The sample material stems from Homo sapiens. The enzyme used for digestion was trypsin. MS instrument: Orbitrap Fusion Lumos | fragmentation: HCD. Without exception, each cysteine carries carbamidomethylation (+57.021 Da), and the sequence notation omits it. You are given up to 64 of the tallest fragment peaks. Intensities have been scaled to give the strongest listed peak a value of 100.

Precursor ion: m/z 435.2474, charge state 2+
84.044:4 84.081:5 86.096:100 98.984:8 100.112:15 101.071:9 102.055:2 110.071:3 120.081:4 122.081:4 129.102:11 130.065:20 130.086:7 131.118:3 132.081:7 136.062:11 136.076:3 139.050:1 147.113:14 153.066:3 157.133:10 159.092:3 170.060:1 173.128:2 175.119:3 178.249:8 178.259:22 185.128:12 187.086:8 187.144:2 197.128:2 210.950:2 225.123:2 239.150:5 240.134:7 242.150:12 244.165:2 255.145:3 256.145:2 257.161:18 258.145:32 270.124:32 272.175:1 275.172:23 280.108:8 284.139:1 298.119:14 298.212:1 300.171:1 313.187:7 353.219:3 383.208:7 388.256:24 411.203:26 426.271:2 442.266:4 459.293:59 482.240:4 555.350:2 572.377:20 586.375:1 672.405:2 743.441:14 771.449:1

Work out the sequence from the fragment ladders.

The precursor ion at m/z 435.2474 carries charge 2+, so its neutral mass is 868.480 Da.

Beginning at water plus a proton (19.018), read the y ions from the C-terminus:
y1 147.113: +128.095 = K
y2 275.172: +128.059 = Q
y3 388.256: +113.084 = L/I
y4 459.293: +71.037 = A
y5 572.377: +113.084 = L/I
The last y ion falls 297.11 short of MH+, which corresponds to a gap, left open

The b ladder begins at 1.007 (a proton) and is read from the N-terminus:
b? 298.119: +297.112 = a gap, left open
b? 411.203: +113.084 = L/I
b? 482.240: +71.037 = A
MH+ less water exceeds the last b ion by 369.24, corresponding to a gap, left open

Sequence with mass gaps: <gap 297.112>LALQK. L = Leu or Ile.

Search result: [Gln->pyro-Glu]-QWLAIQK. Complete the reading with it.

- [Gln->pyro-Glu]-QW: calculated 297.111, observed 297.112
The peptide's calculated mass is 868.481 Da.

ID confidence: secure, 99%
Annotation: y1 147.113 | y2 275.172 | y3 388.256 | y4 459.293 | y5 572.377 | b2 298.119 | b3 411.203 | b4 482.240 | y1-H2O 129.102 | y1-NH3 130.086 | y2-H2O 257.161 | y2-NH3 258.145 | y4-NH3 442.266 | y5-NH3 555.350 | b2-H2O 280.108 | a1 84.044 | a2 270.124 | a3 383.208 | int. LA-CO 157.133 | int. LA 185.128 | int. IQ 242.150 | int. WL-CO 272.175 | int. LAI 298.212 | int. WL 300.171 | int. AIQ 313.187 | int. LAIQ 426.271 | imm. K-NH3 84.081 | imm. L/I 86.096 | imm. Q 101.071 | imm. W 159.092